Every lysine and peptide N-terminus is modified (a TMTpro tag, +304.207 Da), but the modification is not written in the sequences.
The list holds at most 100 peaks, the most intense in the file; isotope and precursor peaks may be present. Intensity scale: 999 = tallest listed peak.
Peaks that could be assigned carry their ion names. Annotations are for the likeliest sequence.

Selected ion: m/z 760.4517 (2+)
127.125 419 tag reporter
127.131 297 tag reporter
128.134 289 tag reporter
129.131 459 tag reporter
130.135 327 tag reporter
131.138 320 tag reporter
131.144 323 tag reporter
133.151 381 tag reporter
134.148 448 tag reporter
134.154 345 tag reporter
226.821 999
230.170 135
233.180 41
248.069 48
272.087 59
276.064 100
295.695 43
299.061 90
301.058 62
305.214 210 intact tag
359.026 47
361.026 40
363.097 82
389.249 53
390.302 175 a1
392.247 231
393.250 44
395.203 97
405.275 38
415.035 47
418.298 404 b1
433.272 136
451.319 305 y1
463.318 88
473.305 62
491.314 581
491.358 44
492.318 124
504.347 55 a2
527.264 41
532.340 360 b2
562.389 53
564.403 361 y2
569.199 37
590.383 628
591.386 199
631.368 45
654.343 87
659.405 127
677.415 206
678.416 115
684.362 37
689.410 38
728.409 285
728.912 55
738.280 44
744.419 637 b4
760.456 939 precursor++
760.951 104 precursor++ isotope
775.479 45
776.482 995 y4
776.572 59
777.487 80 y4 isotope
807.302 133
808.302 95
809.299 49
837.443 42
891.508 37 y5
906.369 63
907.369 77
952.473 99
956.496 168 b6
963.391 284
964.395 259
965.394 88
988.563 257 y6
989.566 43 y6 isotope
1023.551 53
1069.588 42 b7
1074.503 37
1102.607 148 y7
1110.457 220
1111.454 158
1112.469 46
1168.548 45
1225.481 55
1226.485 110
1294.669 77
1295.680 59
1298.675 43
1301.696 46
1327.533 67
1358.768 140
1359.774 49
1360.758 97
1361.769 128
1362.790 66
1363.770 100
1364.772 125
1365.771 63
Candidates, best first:
  INPDPDLK (0.99)
Chemical formula: C56[13C]14H116N12[15N]4O20
Theoretical neutral mass: 1518.8903 Da
Error: -0.9 ppm
Matched intensity: 52%
Backbone bonds with an ion: 6 of 7
Species: Bdellovibrio bacteriovorus
Observed mass: 1518.889 Da
Residues whose order the peaks leave open: P5-D6

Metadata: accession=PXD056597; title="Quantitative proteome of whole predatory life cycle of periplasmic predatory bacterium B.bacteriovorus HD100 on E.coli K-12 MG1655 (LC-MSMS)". The sample was sourced from Bdellovibrio bacteriovorus HD100. Recorded for this sample: strain: HD100 and K-12 MG1655; material: cell pellet; genotype: wild type; medium: Ca/HEPES buffer. The peptides result from digestion with trypsin. MS used: Orbitrap Fusion Lumos.